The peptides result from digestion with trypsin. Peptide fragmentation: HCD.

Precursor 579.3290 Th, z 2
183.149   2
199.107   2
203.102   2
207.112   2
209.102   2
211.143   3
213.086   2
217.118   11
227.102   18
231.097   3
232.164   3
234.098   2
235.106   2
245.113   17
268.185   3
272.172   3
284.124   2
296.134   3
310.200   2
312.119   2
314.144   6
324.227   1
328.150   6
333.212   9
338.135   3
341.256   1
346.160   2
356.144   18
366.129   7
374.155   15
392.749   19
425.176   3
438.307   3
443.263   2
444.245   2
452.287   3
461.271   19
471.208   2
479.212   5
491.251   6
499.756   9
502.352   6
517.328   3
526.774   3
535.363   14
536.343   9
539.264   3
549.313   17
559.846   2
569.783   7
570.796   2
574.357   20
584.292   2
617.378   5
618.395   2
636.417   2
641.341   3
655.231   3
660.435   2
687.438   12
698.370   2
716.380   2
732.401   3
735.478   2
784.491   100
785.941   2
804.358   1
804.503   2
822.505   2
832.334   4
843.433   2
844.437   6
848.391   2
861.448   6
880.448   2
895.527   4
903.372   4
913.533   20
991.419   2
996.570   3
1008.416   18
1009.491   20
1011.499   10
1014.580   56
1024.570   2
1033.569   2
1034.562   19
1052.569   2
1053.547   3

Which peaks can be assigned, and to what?
mz,ion
461.27,y4
574.36,y5
687.44,y6
784.49,y7
392.75,y7^2+
913.53,y8
1014.58,y9
245.11,b2
374.16,b3
471.21,b4
584.29,b5
443.26,y4-H2O
444.25,y4-NH3
895.53,y8-H2O
996.57,y9-H2O
227.10,b2-H2O
356.14,b3-H2O
217.12,a2
346.16,a3
183.15,int(PL-CO)
203.10,int(TE-CO)
211.14,int(PL)
213.09,int(TE-H2O)
231.10,int(TE)
324.23,int(PLI)
328.15,int(TEP)

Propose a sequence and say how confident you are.
[+42.0106]-TTEPLISLNK
ID confidence: 90%

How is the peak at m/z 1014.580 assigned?
m/z 1014.580 is labelled y9, which refers to the last 9 residues (TEPLISLNK), charge 1+.